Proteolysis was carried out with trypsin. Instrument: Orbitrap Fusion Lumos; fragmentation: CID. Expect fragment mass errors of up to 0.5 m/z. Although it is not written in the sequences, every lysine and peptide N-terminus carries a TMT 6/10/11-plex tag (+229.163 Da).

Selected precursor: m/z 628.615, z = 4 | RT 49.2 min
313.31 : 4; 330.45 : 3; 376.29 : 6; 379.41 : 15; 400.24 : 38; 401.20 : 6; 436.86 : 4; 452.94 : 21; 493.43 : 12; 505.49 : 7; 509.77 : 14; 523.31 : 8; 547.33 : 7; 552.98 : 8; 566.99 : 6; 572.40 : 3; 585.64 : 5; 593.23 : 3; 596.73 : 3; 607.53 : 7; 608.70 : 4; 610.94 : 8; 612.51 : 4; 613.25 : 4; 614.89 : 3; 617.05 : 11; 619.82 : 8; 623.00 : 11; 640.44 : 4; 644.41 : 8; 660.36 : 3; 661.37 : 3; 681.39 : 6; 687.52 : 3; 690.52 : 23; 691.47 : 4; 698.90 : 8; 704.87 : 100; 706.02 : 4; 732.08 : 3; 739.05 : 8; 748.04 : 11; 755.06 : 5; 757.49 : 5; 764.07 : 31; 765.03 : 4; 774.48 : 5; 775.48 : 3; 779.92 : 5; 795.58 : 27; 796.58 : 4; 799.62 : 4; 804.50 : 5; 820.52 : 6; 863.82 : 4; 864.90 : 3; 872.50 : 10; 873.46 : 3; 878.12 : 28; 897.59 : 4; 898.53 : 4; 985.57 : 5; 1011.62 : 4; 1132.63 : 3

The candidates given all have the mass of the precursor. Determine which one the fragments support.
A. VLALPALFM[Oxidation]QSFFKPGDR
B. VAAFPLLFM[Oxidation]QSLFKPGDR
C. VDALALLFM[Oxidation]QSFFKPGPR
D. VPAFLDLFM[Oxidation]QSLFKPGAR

The answer is VPAFLDLFM[Oxidation]QSLFKPGAR, option D. Matched b and y ions per candidate: 3 for A, 5 for B, 2 for C and 18 for D.

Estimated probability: 0.99
Annotation: {"400.24": "y4", "452.94": "y6^2", "552.98": "y8^2", "617.05": "y9^2", "690.52": "y10^2", "764.07": "y11^2", "820.52": "y12^2", "644.41": "b4", "872.50": "b6", "985.57": "b7", "493.43": "b7^2", "1132.63": "b8", "640.44": "b9^2", "704.87": "b10^2", "748.04": "b11^2", "804.50": "b12^2", "739.05": "b11-H2O^2", "795.58": "b12-H2O^2", "379.41": "y5^2 or b5^2", "509.77": "y11^3 or y7^2", "878.12": "y13^2 or b13^2", "401.20": "y4 iso1", "873.46": "b6 iso1"}